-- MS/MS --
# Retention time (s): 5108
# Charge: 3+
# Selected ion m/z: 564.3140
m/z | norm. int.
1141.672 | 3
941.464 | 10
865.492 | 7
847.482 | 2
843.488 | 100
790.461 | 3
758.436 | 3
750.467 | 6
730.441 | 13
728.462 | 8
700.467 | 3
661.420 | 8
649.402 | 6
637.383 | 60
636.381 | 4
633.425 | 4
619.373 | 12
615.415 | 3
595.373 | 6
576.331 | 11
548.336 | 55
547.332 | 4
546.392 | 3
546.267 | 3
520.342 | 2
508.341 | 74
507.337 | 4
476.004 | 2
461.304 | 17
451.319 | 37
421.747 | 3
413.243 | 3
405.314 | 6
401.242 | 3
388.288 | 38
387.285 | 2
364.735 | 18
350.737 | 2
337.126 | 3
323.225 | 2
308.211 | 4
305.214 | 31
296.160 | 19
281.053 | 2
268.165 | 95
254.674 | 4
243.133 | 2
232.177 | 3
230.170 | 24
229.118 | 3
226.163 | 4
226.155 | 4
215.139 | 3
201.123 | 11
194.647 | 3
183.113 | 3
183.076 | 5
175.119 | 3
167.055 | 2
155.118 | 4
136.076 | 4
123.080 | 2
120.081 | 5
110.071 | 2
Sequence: [Acetyl]-AS[Phospho]LK[TMTpro]DLEGK[TMTpro]
Estimated confidence: 99%
Modified residues: acetylation on the N-terminus, phosphorylation on S2, a TMTpro tag on K4 and a TMTpro tag on K9
Calculated monoisotopic mass: 1689.9199 Da
Error: +0.1 ppm
Matched intensity: 62%
Backbone bonds with an ion: 7 of 8
From protein: Fatty acid-binding protein 5 (Fabp5, Q05816)
Residues: 2-10
Protein's organism: Mus musculus
Observed mass: 1689.920 Da
Residues whose order the peaks leave open: A1-S2
Identified fragments:
843.488,b5-H3PO4
508.341,y2
637.383,y3
548.336,int. K[TMTpro]D
451.319,y1
305.214,cleaved tag
296.160,b3-H3PO4
364.735,b4-H3PO4++
619.373,y3-H2O
201.123,int. DL-CO
941.464,b5
661.420,int. LK[TMTpro]D
728.462,b4-H3PO4
865.492,y5
649.402,y6++
750.467,y4
183.076,b2-H3PO4
254.674,y2++
226.163,y1++
790.461,int. K[TMTpro]DLE
546.392,int. LK[TMTpro]
229.118,int. DL
215.139,int. LE-CO
281.053,b2
847.482,y5-H2O
243.133,int. LE
520.342,int. K[TMTpro]D-CO

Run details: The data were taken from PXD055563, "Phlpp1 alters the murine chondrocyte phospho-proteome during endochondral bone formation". Organism of origin: Mus musculus. Enzyme used for proteolysis: trypsin. What were the spectra measured on? Orbitrap Fusion Lumos.